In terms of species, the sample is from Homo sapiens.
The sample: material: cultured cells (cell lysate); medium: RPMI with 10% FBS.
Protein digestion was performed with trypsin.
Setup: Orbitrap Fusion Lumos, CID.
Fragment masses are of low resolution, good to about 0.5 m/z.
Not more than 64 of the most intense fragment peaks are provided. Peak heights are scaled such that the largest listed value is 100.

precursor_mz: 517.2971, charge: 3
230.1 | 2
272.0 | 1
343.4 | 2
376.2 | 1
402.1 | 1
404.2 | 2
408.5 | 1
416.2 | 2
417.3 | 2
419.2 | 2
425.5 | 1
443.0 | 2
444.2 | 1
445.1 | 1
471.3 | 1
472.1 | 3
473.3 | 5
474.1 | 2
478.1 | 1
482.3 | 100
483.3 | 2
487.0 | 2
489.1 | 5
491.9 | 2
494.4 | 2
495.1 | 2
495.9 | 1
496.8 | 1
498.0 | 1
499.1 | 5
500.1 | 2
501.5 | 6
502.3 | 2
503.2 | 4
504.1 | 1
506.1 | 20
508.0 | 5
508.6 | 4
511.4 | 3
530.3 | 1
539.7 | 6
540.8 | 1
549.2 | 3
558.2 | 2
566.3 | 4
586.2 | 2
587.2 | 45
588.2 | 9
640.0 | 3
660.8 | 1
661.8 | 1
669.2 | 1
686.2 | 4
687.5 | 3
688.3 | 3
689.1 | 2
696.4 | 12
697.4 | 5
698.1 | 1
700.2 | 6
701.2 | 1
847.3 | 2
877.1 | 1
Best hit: [TMT6plex]-LEDLFQRFPR
Confidence in the match: 99%
Formula: C69[13C]4H113N18[15N]O18
Theoretical neutral mass: 1548.8616 Da
Intensity explained: 55%
Bonds covered: 5 of 9
Protein's organism: Homo sapiens
Peak annotations: {"y3+": 419.2, "y7++": 482.3, "y8++": 539.7, "b2+": 472.1, "b3+": 587.2, "b4+": 700.2, "b7++": 566.3, "b8++": 640.0, "b3+ isotope": 588.2, "b4+ isotope": 701.2}